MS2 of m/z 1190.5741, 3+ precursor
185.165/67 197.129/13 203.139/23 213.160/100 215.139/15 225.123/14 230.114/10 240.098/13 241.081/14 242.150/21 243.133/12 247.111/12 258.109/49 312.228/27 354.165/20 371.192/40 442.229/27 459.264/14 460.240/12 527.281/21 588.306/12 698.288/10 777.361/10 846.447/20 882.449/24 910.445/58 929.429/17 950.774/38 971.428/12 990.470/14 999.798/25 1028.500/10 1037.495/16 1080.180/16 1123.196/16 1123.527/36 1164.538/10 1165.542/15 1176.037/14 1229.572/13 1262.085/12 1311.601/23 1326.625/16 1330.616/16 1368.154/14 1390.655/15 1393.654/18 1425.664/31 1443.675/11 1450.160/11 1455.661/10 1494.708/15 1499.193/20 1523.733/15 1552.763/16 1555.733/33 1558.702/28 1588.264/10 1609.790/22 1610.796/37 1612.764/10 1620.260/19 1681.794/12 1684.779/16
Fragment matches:
mz,ion
203.139,y2
460.240,y4
213.160,b2
312.228,b3
459.264,b4
588.306,b5
910.445,b9
1443.675,b13
1558.702,b14
1176.037,b20^2+
1311.601,b23^2+
1368.154,b24^2+
1425.664,b25^2+
1499.193,b26^2+
1555.733,b27^2+
442.229,y4-H2O
1390.655,y23-NH3^2+
846.447,b9-CH4SO
1494.708,b14-CH4SO
185.165,a2
882.449,a9
215.139,internal-EL-CO
225.123,internal-EL-H2O
230.114,internal-QE-CO
240.098,internal-QE-H2O
242.150,internal-LQ
243.133,internal-EL
247.111,internal-VM(+15.99)
258.109,internal-QE
371.192,internal-LQE
777.361,internal-PC(+57.02)YLDK
Matches:
* VLVM(+15.99)EGAGHPC(+57.02)YLDKPDEWHTGLLDFLQELA [99%]
PTMs: oxidation on M4 and carbamidomethylation on C11
Chemical formula: C161H241N39O49S2
Theoretical neutral mass: 3568.7007 Da
Intensity explained: 59%
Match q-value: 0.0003

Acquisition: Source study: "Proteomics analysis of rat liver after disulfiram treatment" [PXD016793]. Sample species: Rattus norvegicus. The proteins underwent trypsin digestion. For these measurements the instrument was Q Exactive and fragmentation was done by HCD.